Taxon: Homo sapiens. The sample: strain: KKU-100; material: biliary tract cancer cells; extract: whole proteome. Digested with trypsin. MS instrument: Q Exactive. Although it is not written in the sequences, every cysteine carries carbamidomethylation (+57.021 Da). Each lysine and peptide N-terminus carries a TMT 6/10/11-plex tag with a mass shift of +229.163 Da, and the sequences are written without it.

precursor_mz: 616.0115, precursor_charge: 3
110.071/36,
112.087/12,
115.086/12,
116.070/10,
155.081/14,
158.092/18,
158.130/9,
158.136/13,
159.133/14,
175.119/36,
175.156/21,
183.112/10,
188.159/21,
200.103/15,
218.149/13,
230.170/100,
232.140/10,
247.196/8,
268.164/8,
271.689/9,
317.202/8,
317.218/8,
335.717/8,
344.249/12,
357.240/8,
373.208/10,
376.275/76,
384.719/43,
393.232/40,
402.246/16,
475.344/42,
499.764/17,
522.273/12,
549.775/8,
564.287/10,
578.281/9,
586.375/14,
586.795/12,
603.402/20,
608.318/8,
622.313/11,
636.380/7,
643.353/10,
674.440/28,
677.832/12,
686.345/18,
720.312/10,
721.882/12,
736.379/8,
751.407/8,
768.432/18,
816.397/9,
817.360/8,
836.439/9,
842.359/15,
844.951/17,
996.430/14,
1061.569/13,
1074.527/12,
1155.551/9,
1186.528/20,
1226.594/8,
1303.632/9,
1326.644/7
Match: RRQDEEEAQVK
Confidence in the match: 0.99
Molecular formula: C71[13C]8H134N22[15N]2O26
Share of listed intensity explained: 52%
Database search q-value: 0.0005
Taxon: Homo sapiens
Order not fixed by the main ion series: R1-R2
Ion assignments:
112.087	Imm-R-NH3
200.103	int. AQ
230.170	whole tag
271.689	b2(2+)
335.717	b3(2+)
376.275	y1
384.719	b4-NH3(2+)
393.232	b4(2+)
402.246	y5(2+)
475.344	y2
522.273	b6(2+)
578.281	b7-NH3(2+)
586.375	y3-NH3
586.795	b7(2+)
603.402	y3
622.313	b8(2+)
674.440	y4
677.832	b9-NH3(2+)
686.345	b9(2+)
721.882	y10-H2O(2+)
768.432	b4-NH3
1061.569	y7
1155.551	b7-NH3
1226.594	b8-NH3